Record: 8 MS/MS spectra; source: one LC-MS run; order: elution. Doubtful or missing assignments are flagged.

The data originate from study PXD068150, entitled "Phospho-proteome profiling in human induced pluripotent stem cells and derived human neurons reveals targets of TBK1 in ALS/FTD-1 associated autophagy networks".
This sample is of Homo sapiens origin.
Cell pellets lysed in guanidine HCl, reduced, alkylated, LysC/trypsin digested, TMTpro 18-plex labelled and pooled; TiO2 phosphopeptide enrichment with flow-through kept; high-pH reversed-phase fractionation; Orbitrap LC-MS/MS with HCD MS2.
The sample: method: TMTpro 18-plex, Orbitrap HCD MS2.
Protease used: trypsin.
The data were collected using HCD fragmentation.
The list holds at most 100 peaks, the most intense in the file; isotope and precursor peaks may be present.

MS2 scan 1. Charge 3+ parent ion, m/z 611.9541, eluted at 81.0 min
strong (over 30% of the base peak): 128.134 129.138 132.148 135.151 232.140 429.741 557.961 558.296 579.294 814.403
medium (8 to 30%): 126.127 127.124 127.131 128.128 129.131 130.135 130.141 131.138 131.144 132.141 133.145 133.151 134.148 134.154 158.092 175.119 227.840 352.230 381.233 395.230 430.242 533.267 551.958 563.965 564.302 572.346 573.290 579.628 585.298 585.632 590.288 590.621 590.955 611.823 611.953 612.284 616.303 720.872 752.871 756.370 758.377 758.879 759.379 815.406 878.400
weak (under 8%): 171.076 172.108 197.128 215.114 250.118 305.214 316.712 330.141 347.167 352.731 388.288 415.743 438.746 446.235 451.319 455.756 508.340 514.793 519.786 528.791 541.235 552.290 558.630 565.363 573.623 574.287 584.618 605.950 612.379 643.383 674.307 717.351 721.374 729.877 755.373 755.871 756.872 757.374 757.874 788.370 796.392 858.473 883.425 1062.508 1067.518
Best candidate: (tmtpro)-RAGAES(ph)PTM(ox)SVDGR
Match confidence: 99%
Not ruled out: none close
Bond coverage: 7 of 13
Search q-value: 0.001
Order not fixed by the main ion series: R1-E5, P7-M9
What each peak is: 126.127 reporter ion, 127.124 reporter ion, 127.131 reporter ion, 128.128 reporter ion, 128.134 reporter ion, 129.131 reporter ion, 129.138 reporter ion, 130.135 reporter ion, 130.141 reporter ion, 131.138 reporter ion, 131.144 reporter ion, 132.141 reporter ion, 132.148 reporter ion, 133.145 reporter ion, 133.151 reporter ion, 134.148 reporter ion, 134.154 reporter ion, 135.151 reporter ion, 158.092 y1-NH3, 175.119 y1, 215.114 y2-NH3, 232.140 y2, 305.214 intact tag, 330.141 y3-NH3, 347.167 y3, 395.230 b5 2+, 429.741 b6-H3PO4 2+, 430.242 b6-H3PO4 2+ isotope, 446.235 y4, 528.791 b8-H3PO4 2+, 533.267 y5, 572.346 b3-NH3, 579.294 precursor-H3PO4 3+, 579.628 precursor-H3PO4 3+ isotope, 590.621 precursor-CH4SO 3+, 590.955 precursor-CH4SO 3+ isotope, 605.950 precursor-H2O 3+, 611.953 precursor 3+, 612.284 precursor 3+ isotope, 616.303 y6-CH4SO, 643.383 b4-NH3, 717.351 y7-CH4SO, 752.871 b12-H3PO4 2+, 814.403 y8-CH4SO, 815.406 y8-CH4SO isotope, 858.473 b6-H3PO4, 878.400 y8

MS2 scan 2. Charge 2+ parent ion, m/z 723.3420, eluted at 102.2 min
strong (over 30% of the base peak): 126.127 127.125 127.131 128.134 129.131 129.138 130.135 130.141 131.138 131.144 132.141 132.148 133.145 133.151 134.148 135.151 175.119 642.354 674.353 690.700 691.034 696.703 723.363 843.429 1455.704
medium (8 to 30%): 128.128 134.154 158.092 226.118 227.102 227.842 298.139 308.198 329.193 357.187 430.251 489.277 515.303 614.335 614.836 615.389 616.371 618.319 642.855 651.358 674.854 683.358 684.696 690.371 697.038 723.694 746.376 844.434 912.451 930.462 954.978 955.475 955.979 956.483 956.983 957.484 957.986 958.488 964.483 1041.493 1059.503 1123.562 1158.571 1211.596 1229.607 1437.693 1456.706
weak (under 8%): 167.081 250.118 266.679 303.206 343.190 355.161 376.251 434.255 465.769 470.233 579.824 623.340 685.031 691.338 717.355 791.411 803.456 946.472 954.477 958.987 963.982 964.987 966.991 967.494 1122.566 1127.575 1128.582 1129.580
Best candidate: (tmtpro)-EAGGALM(ox)S(ph)PGR
Match confidence: 98%
Not ruled out: none close
Bond coverage: 5 of 10
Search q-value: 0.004
Order not fixed by the main ion series: A2-A5, M7-S8, P9-G10
What each peak is: 126.127 reporter ion, 127.125 reporter ion, 127.131 reporter ion, 128.128 reporter ion, 128.134 reporter ion, 129.131 reporter ion, 129.138 reporter ion, 130.135 reporter ion, 130.141 reporter ion, 131.138 reporter ion, 131.144 reporter ion, 132.141 reporter ion, 132.148 reporter ion, 133.145 reporter ion, 133.151 reporter ion, 134.148 reporter ion, 134.154 reporter ion, 135.151 reporter ion, 158.092 y1-NH3, 175.119 y1, 329.193 y3, 434.255 b1, 674.353 precursor-H3PO4 2+, 674.854 precursor-H3PO4 2+ isotope, 690.371 b5, 691.338 precursor-CH4SO 2+, 803.456 b6

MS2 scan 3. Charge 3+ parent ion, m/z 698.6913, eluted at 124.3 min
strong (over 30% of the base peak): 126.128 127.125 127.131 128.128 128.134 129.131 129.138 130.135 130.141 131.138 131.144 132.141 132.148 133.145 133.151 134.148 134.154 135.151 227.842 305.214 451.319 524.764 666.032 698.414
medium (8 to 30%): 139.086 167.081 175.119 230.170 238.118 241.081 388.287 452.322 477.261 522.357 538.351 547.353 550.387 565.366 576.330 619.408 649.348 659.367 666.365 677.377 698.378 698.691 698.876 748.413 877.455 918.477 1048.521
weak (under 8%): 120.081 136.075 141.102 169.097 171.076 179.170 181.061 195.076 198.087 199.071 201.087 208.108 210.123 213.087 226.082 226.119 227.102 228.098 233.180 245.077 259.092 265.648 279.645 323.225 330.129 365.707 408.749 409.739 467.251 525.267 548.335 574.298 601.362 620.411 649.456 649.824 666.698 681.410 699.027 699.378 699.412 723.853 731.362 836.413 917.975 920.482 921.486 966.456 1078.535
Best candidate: (tmtpro)-RELDDDVTES(ph)VK(tmtpro)
Match confidence: 70%
Not ruled out: (tmtpro)-RELDDDVT(ph)ESVK(tmtpro), probability 30%
What each peak is under the best match: 126.128 reporter ion, 127.125 reporter ion, 127.131 reporter ion, 128.128 reporter ion, 128.134 reporter ion, 129.131 reporter ion, 129.138 reporter ion, 130.135 reporter ion, 130.141 reporter ion, 131.138 reporter ion, 131.144 reporter ion, 132.141 reporter ion, 132.148 reporter ion, 133.145 reporter ion, 133.151 reporter ion, 134.148 reporter ion, 134.154 reporter ion, 135.151 reporter ion, 305.214 intact tag, 330.129 internal DDV, 409.739 b4 2+, 451.319 y1, 452.322 y1 isotope, 467.251 b5 2+, 524.764 b6 2+, 525.267 b6 2+ isotope, 550.387 y2, 574.298 b7 2+, 619.408 y3-H3PO4, 620.411 y3-H3PO4 isotope, 666.032 precursor-H3PO4 3+, 666.365 precursor-H3PO4 3+ isotope, 666.698 precursor-H3PO4 3+ 2nd isotope, 698.691 precursor 3+, 699.027 precursor 3+ isotope, 699.378 y3-H2O, 723.853 b10-H3PO4 2+, 1048.521 b6

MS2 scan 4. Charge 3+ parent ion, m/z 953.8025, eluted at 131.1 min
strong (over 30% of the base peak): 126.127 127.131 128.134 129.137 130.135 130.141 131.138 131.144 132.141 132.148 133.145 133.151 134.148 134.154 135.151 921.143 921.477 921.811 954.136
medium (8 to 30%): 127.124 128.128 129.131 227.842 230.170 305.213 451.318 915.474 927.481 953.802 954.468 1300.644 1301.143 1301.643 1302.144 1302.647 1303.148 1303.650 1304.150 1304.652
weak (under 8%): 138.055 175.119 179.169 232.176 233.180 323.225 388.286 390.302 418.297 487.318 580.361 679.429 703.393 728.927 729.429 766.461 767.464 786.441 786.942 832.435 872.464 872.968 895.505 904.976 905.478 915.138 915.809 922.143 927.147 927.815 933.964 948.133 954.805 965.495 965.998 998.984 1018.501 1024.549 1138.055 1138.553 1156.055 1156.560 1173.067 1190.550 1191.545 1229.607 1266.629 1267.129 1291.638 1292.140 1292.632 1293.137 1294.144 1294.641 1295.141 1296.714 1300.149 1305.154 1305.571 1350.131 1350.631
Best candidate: (tmtpro)-LSS(ph)EEGEGDDK(tmtpro)EESVEK(tmtpro)
Match confidence: 65%
Not ruled out: (tmtpro)-LS(ph)SEEGEGDDK(tmtpro)EESVEK(tmtpro), probability 35%
What each peak is under the best match: 126.127 reporter ion, 127.124 reporter ion, 127.131 reporter ion, 128.128 reporter ion, 128.134 reporter ion, 129.131 reporter ion, 129.137 reporter ion, 130.135 reporter ion, 130.141 reporter ion, 131.138 reporter ion, 131.144 reporter ion, 132.141 reporter ion, 132.148 reporter ion, 133.145 reporter ion, 133.151 reporter ion, 134.148 reporter ion, 134.154 reporter ion, 135.151 reporter ion, 305.213 intact tag, 390.302 a1, 418.297 b1, 451.318 y1, 487.318 b2-H2O, 580.361 y2, 679.429 y3, 703.393 b4-H3PO4, 728.927 y7 2+, 729.429 y7 2+ isotope, 766.461 y4, 767.464 y4 isotope, 786.441 y8 2+, 786.942 y8 2+ isotope, 832.435 b5-H3PO4, 872.464 y10 2+, 872.968 y10 2+ isotope, 895.505 y5, 921.143 precursor-H3PO4 3+, 921.477 precursor-H3PO4 3+ isotope, 921.811 precursor-H3PO4 3+ 2nd isotope, 922.143 precursor-H3PO4 3+ 3rd isotope, 933.964 b12-H3PO4 2+, 948.133 precursor-NH3 3+, 953.802 precursor 3+, 954.136 precursor 3+ isotope, 954.468 precursor 3+ 2nd isotope, 954.805 precursor 3+ 3rd isotope, 965.495 y12 2+, 965.998 y12 2+ isotope, 1018.501 b7-H3PO4, 1024.549 y6, 1156.055 b16-H3PO4 2+, 1156.560 b16-H3PO4 2+ isotope, 1190.550 b9-H3PO4, 1191.545 b9-H3PO4 isotope, 1305.571 b10-H3PO4

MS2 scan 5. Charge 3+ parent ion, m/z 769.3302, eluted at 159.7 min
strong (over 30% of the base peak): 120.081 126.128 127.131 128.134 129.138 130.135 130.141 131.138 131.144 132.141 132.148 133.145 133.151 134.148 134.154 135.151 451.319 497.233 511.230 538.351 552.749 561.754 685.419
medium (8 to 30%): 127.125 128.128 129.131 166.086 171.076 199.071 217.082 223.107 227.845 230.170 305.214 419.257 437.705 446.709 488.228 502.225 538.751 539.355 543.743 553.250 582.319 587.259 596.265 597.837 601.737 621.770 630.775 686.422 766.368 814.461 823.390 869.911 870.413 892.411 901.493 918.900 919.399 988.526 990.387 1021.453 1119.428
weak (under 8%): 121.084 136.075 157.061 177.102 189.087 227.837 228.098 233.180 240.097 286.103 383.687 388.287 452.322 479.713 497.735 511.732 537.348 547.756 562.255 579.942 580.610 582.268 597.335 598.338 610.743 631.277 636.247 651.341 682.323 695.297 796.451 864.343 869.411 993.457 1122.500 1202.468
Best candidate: (tmtpro)-NYS(ph)DGS(ph)ETSSEFSK(tmtpro)
Match confidence: 99%
Not ruled out: none close
Bond coverage: 9 of 13
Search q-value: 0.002
Order not fixed by the main ion series: S3-D4, G5-T8
What each peak is: 120.081 immonium F, 121.084 immonium F isotope, 126.128 reporter ion, 127.125 reporter ion, 127.131 reporter ion, 128.128 reporter ion, 128.134 reporter ion, 129.131 reporter ion, 129.138 reporter ion, 130.135 reporter ion, 130.141 reporter ion, 131.138 reporter ion, 131.144 reporter ion, 132.141 reporter ion, 132.148 reporter ion, 133.145 reporter ion, 133.151 reporter ion, 134.148 reporter ion, 134.154 reporter ion, 135.151 reporter ion, 136.075 immonium Y, 171.076 internal TS-H2O, 189.087 internal TS, 199.071 internal SE-H2O, 217.082 internal SE, 305.214 intact tag, 419.257 b1, 451.319 y1, 452.322 y1 isotope, 538.351 y2, 539.355 y2 isotope, 582.319 b2, 651.341 b3-H3PO4, 685.419 y3, 686.422 y3 isotope, 766.368 b4-H3PO4, 796.451 y4-H2O, 814.461 y4, 823.390 b5-H3PO4, 864.343 b4, 901.493 y5, 988.526 y6, 990.387 b6-H3PO4, 1119.428 b7-H3PO4

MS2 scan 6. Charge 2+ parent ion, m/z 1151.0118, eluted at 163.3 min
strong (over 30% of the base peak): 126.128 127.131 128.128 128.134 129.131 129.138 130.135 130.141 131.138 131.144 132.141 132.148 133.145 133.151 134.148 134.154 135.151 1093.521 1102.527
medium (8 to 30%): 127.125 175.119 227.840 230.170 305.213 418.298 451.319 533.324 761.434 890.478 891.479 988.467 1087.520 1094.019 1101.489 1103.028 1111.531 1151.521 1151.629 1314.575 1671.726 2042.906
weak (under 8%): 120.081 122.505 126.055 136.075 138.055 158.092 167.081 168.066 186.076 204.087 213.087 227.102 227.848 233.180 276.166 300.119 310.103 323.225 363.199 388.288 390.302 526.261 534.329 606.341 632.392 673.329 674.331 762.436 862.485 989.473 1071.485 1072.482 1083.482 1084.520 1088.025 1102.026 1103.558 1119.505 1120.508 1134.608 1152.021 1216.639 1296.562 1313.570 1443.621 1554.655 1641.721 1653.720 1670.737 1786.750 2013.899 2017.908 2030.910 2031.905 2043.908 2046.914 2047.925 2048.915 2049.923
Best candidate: (tmtpro)-LDVEEPDS(ph)ANSSFYSTR
Match confidence: 50%
Not ruled out: (tmtpro)-LDVEEPDSANSS(ph)FYSTR, probability 25%; (tmtpro)-LDVEEPDSANS(ph)SFYSTR, probability 25%
What each peak is under the best match: 120.081 immonium F, 126.128 reporter ion, 127.125 reporter ion, 127.131 reporter ion, 128.128 reporter ion, 128.134 reporter ion, 129.131 reporter ion, 129.138 reporter ion, 130.135 reporter ion, 130.141 reporter ion, 131.138 reporter ion, 131.144 reporter ion, 132.141 reporter ion, 132.148 reporter ion, 133.145 reporter ion, 133.151 reporter ion, 134.148 reporter ion, 134.154 reporter ion, 135.151 reporter ion, 136.075 immonium Y, 158.092 y1-NH3, 175.119 y1, 276.166 y2, 305.213 intact tag, 363.199 y3, 390.302 a1, 418.298 b1, 526.261 y4, 533.324 b2, 534.329 b2 isotope, 632.392 b3, 673.329 y5, 674.331 y5 isotope, 761.434 b4, 762.436 b4 isotope, 862.485 a5, 890.478 b5, 891.479 b5 isotope, 1101.489 y10-H3PO4, 1102.026 precursor-H3PO4 2+, 1313.570 y12-H3PO4, 1670.737 y15-H3PO4

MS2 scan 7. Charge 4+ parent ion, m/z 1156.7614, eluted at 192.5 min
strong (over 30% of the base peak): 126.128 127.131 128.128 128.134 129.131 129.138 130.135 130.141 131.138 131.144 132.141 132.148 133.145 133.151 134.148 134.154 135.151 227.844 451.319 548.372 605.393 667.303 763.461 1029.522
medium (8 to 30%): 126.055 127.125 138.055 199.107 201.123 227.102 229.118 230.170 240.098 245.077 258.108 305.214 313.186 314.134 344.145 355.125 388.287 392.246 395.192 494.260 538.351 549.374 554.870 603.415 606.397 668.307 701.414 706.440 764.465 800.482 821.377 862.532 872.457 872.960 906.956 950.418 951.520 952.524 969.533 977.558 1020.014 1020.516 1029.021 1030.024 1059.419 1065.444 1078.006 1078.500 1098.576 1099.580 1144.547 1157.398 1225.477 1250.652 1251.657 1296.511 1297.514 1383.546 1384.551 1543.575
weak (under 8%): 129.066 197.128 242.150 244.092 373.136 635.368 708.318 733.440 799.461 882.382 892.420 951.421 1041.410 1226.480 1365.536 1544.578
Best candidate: (tmtpro)-SC(cam)DPGEDC(cam)ASC(cam)QQDEIDVVPESPLS(ph)DVGSEDVGTGPK(tmtpro)
Match confidence: 50%
Not ruled out: (tmtpro)-SC(cam)DPGEDC(cam)ASC(cam)QQDEIDVVPES(ph)PLSDVGSEDVGTGPK(tmtpro), probability 45%
What each peak is under the best match: 126.128 reporter ion, 127.125 reporter ion, 127.131 reporter ion, 128.128 reporter ion, 128.134 reporter ion, 129.131 reporter ion, 129.138 reporter ion, 130.135 reporter ion, 130.141 reporter ion, 131.138 reporter ion, 131.144 reporter ion, 132.141 reporter ion, 132.148 reporter ion, 133.145 reporter ion, 133.151 reporter ion, 134.148 reporter ion, 134.154 reporter ion, 135.151 reporter ion, 197.128 internal VP, 199.107 internal PE-CO, 201.123 internal ID-CO, 227.102 internal PE, 229.118 internal ID, 244.092 internal QD, 245.077 internal ED, 305.214 intact tag, 314.134 internal PES, 344.145 internal EDV, 355.125 internal QDE-H2O, 373.136 internal QDE, 392.246 b1, 451.319 y1, 548.372 y2, 549.374 y2 isotope, 605.393 y3, 606.397 y3 isotope, 667.303 b3, 668.307 b3 isotope, 706.440 y4, 763.461 y5, 764.465 y5 isotope, 821.377 b5, 862.532 y6, 872.457 y15-H3PO4 2+, 872.960 y15-H3PO4 2+ isotope, 950.418 b6, 951.421 b6 isotope, 977.558 y7, 1029.021 y18-H3PO4 2+, 1029.522 y18-H3PO4 2+ isotope, 1030.024 y18-H3PO4 2+ 2nd isotope, 1065.444 b7, 1078.006 y18 2+, 1078.500 y18 2+ isotope, 1225.477 b8, 1226.480 b8 isotope, 1250.652 y10, 1251.657 y10 isotope, 1296.511 b9, 1297.514 b9 isotope, 1365.536 b10-H2O, 1383.546 b10, 1384.551 b10 isotope, 1543.575 b11, 1544.578 b11 isotope

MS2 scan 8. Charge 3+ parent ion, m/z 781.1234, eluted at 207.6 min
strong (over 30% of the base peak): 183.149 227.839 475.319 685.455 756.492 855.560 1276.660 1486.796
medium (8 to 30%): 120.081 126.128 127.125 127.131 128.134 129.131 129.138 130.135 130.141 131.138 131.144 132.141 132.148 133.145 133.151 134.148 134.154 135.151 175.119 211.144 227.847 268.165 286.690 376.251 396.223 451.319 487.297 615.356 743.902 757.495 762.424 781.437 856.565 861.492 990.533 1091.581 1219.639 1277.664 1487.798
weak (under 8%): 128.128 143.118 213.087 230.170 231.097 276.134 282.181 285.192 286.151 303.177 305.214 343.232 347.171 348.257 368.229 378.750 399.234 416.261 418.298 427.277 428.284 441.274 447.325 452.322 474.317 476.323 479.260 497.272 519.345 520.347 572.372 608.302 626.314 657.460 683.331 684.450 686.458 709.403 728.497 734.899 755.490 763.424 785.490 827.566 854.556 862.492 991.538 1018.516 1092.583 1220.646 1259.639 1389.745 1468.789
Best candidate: (tmtpro)-AVPLAVPLGQTEVFQALQR
Match confidence: 99%
Not ruled out: none close
Bond coverage: 18 of 18
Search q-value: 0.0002
Order not fixed by the main ion series: none
What each peak is: 120.081 immonium F, 126.128 reporter ion, 127.125 reporter ion, 127.131 reporter ion, 128.128 reporter ion, 128.134 reporter ion, 129.131 reporter ion, 129.138 reporter ion, 130.135 reporter ion, 130.141 reporter ion, 131.138 reporter ion, 131.144 reporter ion, 132.141 reporter ion, 132.148 reporter ion, 133.145 reporter ion, 133.151 reporter ion, 134.148 reporter ion, 134.154 reporter ion, 135.151 reporter ion, 175.119 y1, 183.149 internal PL-CO, 211.144 internal PL, 213.087 internal TE-H2O, 231.097 internal TE, 268.165 internal AVP, 276.134 internal FQ, 282.181 internal PLA, 286.151 y2-NH3, 303.177 y2, 305.214 intact tag, 347.171 internal FQA, 348.257 a1, 376.251 b1, 396.223 internal PLGQ, 399.234 y3-NH3, 416.261 y3, 447.325 a2, 475.319 b2, 476.323 b2 isotope, 487.297 y4, 497.272 internal PLGQT, 572.372 b3, 615.356 y5, 626.314 internal PLGQTE, 657.460 a4, 685.455 b4, 686.458 b4 isotope, 728.497 a5, 734.899 y13-H2O 2+, 743.902 y13 2+, 756.492 b5, 757.495 b5 isotope, 762.424 y6, 763.424 y6 isotope, 827.566 a6, 855.560 b6, 856.565 b6 isotope, 861.492 y7, 862.492 y7 isotope, 990.533 y8, 991.538 y8 isotope, 1091.581 y9, 1092.583 y9 isotope, 1219.639 y10, 1220.646 y10 isotope, 1259.639 y11-NH3, 1276.660 y11, 1277.664 y11 isotope, 1389.745 y12, 1468.789 y13-H2O, 1486.796 y13, 1487.798 y13 isotope